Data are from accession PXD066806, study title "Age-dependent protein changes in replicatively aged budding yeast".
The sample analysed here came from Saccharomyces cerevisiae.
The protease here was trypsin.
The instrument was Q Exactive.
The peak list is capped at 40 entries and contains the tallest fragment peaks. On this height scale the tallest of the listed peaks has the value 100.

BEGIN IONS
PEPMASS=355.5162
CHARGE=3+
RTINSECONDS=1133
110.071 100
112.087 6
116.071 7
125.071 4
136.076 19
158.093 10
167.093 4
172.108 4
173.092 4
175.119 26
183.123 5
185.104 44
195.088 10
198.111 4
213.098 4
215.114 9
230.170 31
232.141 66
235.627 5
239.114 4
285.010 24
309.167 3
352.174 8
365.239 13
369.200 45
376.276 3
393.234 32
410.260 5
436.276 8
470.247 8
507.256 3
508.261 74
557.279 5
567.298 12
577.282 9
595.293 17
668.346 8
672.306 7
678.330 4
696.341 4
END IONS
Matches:
- [TMT6plex]-YDSTHGR (99%)
Modified residues: a TMT 6/10/11-plex tag on the N-terminus | Theoretical neutral mass: 1063.5250 Da | Mass error: +1.7 ppm | Matched intensity: 88% | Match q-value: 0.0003 | Measured neutral mass: 1063.527 Da
Ion assignments:
  110.071 imm(H)
  508.261 b2
  232.141 y2
  369.200 y3
  185.104 y3^2+
  393.234 b1
  230.170 tag ion
  175.119 y1
  136.076 imm(Y)
  595.293 b3
  365.239 a1
  567.298 a3
  195.088 internal-HG
  158.093 y1-NH3
  577.282 b3-H2O
  215.114 y2-NH3
  668.346 a4
  352.174 y3-NH3
  470.247 y4
  672.306 y6
  112.087 imm(R-NH3)
  235.627 y4^2+
  557.279 y5
  678.330 b4-H2O
  696.341 b4
  239.114 internal-TH
  167.093 internal-HG-CO